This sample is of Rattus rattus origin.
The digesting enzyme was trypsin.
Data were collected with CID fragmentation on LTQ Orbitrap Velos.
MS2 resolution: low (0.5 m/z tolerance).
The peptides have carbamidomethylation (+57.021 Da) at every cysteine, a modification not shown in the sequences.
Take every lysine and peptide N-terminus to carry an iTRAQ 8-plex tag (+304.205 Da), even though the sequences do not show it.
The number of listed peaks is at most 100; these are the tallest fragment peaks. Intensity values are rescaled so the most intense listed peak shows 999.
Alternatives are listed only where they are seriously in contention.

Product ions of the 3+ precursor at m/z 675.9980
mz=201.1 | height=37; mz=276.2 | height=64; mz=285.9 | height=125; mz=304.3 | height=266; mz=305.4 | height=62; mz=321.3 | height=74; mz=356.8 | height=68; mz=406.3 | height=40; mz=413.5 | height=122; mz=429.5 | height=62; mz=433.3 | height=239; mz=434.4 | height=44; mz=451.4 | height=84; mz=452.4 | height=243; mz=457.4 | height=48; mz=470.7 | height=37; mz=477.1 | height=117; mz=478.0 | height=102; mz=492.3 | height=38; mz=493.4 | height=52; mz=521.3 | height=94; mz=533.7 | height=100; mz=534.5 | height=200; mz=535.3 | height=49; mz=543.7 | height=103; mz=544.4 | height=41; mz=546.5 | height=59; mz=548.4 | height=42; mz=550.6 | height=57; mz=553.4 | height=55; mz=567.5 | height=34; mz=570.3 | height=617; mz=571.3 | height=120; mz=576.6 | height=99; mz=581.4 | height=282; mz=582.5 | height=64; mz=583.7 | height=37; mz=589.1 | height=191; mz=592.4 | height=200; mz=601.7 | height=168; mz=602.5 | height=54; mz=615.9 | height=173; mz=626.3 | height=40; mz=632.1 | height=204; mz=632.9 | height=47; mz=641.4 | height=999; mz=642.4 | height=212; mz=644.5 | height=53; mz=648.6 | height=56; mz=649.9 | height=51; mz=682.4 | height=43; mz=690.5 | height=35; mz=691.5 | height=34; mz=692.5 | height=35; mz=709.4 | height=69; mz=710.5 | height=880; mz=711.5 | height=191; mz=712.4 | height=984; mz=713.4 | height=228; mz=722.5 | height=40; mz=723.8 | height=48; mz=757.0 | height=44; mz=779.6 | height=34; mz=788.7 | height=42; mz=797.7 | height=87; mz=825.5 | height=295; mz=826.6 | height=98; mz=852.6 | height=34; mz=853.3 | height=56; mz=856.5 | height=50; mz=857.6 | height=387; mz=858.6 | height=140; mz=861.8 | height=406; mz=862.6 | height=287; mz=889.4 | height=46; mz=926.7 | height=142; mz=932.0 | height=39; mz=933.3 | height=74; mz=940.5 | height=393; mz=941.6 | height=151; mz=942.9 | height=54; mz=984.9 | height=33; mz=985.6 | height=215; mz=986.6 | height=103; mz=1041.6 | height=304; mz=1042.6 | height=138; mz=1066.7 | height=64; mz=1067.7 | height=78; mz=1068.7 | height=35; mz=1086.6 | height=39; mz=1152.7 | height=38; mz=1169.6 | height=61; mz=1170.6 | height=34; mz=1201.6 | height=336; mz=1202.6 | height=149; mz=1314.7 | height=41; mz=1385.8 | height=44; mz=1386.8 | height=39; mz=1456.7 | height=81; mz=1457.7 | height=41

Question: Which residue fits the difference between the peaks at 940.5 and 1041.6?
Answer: Gap of 101.1 observed, consistent with residue mass 101.0 for threonine (T).

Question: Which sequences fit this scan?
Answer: FEEFQTDLAAHEER [99%]

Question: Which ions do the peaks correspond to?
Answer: y2 = 304.3, y3 = 433.3, y4 = 570.3, y4++ = 285.9, y5 = 641.4, y5++ = 321.3, y6 = 712.4, y6++ = 356.8, y7 = 825.5, y7++ = 413.5, y8 = 940.5, y9 = 1041.6, y9++ = 521.3, y10 = 1169.6, b1 = 452.4, b2 = 581.4, b3 = 710.5, b4 = 857.6, b5 = 985.6, b6 = 1086.6, b7 = 1201.6, b7++ = 601.7, b8 = 1314.7, b9 = 1385.8, b10 = 1456.7, b11++ = 797.7, b12++ = 861.8, b13++ = 926.7, y10-NH3 = 1152.7, y10-H2O++ = 576.6, b3-H2O = 692.5, b7-H2O++ = 592.4, a3 = 682.4, y3 M+1 = 434.4, y4 M+1 = 571.3, b2 M+1 = 582.5, y5 M+1 = 642.4, b3 M+1 = 711.5, y6 M+1 = 713.4, y7 M+1 = 826.6, b4 M+1 = 858.6, y8 M+1 = 941.6, b5 M+1 = 986.6, y9 M+1 = 1042.6, y10 M+1 = 1170.6, b7 M+1 = 1202.6, b9 M+1 = 1386.8, b10 M+1 = 1457.7

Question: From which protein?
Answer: Spectrin alpha chain, non-erythrocytic 1 (Sptan1, P16086, Rattus norvegicus), residues 191 to 204; number of other genes with the same peptide: 2.

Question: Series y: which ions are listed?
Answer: y2, y3, y4, y5, y6, y7, y8, y9 and y10.

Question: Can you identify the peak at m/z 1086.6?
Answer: That's b6 at m/z 1086.6, in other words the first 6 residues (FEEFQT), charge 1+.